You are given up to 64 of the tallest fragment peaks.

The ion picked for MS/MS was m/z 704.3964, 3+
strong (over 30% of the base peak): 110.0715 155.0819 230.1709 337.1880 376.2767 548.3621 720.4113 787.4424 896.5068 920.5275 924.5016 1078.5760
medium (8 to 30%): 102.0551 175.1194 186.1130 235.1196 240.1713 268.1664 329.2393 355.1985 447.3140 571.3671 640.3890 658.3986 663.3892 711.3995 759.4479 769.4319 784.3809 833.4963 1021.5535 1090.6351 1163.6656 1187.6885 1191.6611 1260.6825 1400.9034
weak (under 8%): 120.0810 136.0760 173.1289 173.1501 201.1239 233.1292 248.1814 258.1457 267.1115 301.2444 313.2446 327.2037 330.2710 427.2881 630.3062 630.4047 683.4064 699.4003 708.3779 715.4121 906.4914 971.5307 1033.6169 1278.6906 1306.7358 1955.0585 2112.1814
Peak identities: y1 at 376.2767; y2 at 447.3140; y3 at 548.3621; y4 at 663.3892; y5 at 720.4113; y6 at 833.4963; y7 at 920.5275; y8 at 1033.6169; y9 at 1090.6351; y10 at 1187.6885; b2 at 571.3671; b3 at 658.3986; b4 at 787.4424; b5 at 924.5016; b6 at 1021.5535; b7 at 1078.5760; b8 at 1191.6611; b9 at 1278.6906; y11-H2O at 1306.7358; b3-H2O at 640.3890; b4-H2O at 769.4319; b5-H2O at 906.4914; b9-H2O at 1260.6825; a3 at 630.4047; a4 at 759.4479; a5 at 896.5068; a8 at 1163.6656; internal PG at 155.0819; internal LS-CO at 173.1289; internal LS at 201.1239; internal HP at 235.1196; internal GLS at 258.1457; internal EH at 267.1115; internal PGL at 268.1664; internal PGLS at 355.1985; imm E at 102.0551; imm H at 110.0715; intact tag at 230.1709
Top candidate: [TMT6plex]-IK[Succinyl]SEHPGLSIGDTAK[TMT6plex] (highly likely)
PTMs: a TMT 6/10/11-plex tag on the N-terminus, succinylation on K2 and a TMT 6/10/11-plex tag on K15
Monoisotopic mass: 2110.1676 Da
Mass error: -0.1 ppm
Intensity explained: 84%
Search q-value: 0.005
From protein: High mobility group protein B2 (HMGB2, P26583)
Position in protein: 113-127
Organism: Homo sapiens
Observed mass: 2110.167 Da
Order not shown by the fragments: I1-K2

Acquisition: This one is from Homo sapiens. Experimental condition: strain: iPSC line with NKX2-1 GFP and SFTPC tdTomato reporters; material: iPSC-derived alveolar epithelial type 2 cells; genotype: doxycycline-inducible KRAS G12D in AAVS1; extract: whole proteome; tmt mix: doxycycline vs vehicle. Peptides were produced with trypsin as the protease. Instrument = Q Exactive HF-X. The software merged each recognised isotope cluster into one peak at charge 1.